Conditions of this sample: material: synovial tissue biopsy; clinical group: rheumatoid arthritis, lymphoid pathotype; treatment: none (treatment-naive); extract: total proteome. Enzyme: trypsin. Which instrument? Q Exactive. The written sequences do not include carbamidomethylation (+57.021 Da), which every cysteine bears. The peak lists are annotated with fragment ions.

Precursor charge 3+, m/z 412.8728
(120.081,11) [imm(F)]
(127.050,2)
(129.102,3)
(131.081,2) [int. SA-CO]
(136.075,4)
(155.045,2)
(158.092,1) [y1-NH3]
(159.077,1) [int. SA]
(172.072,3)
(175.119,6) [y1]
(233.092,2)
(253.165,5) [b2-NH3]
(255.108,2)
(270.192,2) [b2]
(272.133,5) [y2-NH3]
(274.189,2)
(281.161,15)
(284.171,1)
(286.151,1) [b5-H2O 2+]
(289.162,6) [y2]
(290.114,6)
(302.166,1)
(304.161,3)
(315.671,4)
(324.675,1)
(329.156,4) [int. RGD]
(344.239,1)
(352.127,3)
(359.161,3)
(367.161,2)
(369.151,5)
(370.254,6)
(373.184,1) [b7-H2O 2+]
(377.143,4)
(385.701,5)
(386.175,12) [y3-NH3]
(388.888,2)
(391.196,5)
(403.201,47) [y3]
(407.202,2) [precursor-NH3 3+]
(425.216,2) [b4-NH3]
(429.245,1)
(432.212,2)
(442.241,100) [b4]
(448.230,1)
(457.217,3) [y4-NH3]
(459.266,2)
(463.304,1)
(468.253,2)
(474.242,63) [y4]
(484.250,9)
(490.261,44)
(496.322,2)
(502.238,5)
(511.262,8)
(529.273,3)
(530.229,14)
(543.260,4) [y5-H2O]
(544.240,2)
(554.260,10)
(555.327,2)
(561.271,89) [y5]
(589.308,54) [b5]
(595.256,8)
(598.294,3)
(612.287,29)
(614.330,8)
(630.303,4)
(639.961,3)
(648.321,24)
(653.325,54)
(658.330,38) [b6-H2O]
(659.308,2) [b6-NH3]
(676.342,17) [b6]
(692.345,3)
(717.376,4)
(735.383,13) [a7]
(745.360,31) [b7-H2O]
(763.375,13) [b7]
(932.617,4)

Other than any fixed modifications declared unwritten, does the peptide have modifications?
Nope.

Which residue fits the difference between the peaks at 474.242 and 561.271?
For a gap of 87.029, the match is serine (S), with residue mass 87.032.

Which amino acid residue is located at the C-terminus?
Arginine (R).

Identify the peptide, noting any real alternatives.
{"LRGDFSSANNR": "high"}

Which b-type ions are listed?
b2, b4, b5, b6 and b7.

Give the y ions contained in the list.
y1, y2, y3, y4 and y5.

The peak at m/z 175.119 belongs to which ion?
The m/z 175.119 peak is y1, meaning the last residue (R), charge 1+.